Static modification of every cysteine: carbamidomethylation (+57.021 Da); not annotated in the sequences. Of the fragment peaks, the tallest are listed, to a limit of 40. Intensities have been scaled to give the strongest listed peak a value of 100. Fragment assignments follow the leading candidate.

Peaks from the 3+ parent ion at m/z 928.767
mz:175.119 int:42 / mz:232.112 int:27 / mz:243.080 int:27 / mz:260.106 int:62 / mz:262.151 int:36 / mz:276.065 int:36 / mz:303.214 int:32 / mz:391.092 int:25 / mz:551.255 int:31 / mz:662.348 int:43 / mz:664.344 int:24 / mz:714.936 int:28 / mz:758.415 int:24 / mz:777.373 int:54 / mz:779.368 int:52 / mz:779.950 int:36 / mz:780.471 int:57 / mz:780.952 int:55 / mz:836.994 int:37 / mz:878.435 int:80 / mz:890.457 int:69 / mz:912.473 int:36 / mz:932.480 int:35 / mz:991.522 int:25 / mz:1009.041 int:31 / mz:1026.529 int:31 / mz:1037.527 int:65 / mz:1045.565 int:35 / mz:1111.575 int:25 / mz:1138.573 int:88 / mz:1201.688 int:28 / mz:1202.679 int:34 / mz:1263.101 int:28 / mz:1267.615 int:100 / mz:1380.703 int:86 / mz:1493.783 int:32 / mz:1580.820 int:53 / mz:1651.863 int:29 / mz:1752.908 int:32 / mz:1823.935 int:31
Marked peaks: 175.119 [y1]; 232.112 [a2]; 260.106 [b2]; 276.065 [internal-CD]; 303.214 [y2]; 391.092 [internal-CDD]; 662.348 [y5]; 777.373 [y6]; 890.457 [y7]; 912.473 [y16^2+]; 1026.529 [y18^2+]; 1037.527 [y8]; 1138.573 [y9]; 1263.101 [y22^2+]; 1267.615 [y10]; 1380.703 [y11]; 1493.783 [y12]; 1580.820 [y13]; 1651.863 [y14]; 1752.908 [y15]; 1823.935 [y16]
Ranking:
  VCDDNEDIATASLLETFLDETEKR, probability 99%
Modified residues: only the fixed ones
Calculated monoisotopic mass: 2783.2807 Da
Cleavages seen: 16 of 23
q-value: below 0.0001
Protein match: DNA starvation/stationary phase protection protein (EHO51_14725, A0A3G8M9G5)
Order not shown by the fragments: V1-C2, D3-E6, D7-I8, E20-E22

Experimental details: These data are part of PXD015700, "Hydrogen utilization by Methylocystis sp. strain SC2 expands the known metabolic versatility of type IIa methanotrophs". In terms of species, the sample is from Methylocystis hydrogenophila. Sample conditions: strain: SC2; material: cells. The protease used was trypsin. The measurements were made on Q Exactive.